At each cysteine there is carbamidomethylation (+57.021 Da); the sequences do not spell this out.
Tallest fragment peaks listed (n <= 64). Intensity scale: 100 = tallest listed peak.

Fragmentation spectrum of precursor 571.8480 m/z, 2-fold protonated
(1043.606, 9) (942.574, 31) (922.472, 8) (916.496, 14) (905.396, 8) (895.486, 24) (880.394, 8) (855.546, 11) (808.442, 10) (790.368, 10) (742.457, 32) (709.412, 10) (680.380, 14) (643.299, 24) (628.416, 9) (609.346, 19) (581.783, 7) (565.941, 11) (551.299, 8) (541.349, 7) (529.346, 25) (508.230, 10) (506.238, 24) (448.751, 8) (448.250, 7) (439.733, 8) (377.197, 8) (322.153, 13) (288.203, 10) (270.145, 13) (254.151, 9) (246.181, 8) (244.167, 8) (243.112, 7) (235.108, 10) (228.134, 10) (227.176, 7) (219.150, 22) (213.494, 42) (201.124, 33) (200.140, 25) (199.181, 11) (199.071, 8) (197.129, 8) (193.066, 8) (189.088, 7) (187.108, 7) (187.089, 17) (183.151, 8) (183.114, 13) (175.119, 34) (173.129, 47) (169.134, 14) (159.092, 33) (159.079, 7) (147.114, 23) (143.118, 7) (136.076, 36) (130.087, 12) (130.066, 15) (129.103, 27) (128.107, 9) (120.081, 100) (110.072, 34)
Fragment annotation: 175.119 -> y1, 288.203 -> y2, 529.346 -> y5, 628.416 -> y6, 742.457 -> y7, 855.546 -> y8, 942.574 -> y9, 201.124 -> b2, 183.114 -> b2-H2O, 270.145 -> b3-H2O, 173.129 -> a2, 228.134 -> int VGA
Suggested sequence: VTSLNVGAIIR
How sure: high, 99%
PTMs: none
Calculated mass: 1141.6819 Da
Intensity explained: 25%
Backbone bonds with an ion: 7 of 10
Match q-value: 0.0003
From protein: Pre-mRNA-splicing factor SYF1 (xab2, Q1LY92)
Residues: 230-240
Measured neutral mass: 1141.681 Da
Residues whose order the peaks leave open: V1-T2, G7-I9

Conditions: The sample under study is from Danio rerio. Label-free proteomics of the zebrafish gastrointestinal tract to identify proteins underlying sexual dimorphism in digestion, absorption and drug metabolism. Recorded for this sample: material: gastrointestinal tract. Protein digestion was performed with trypsin. Acquired on Q Exactive HF with HCD.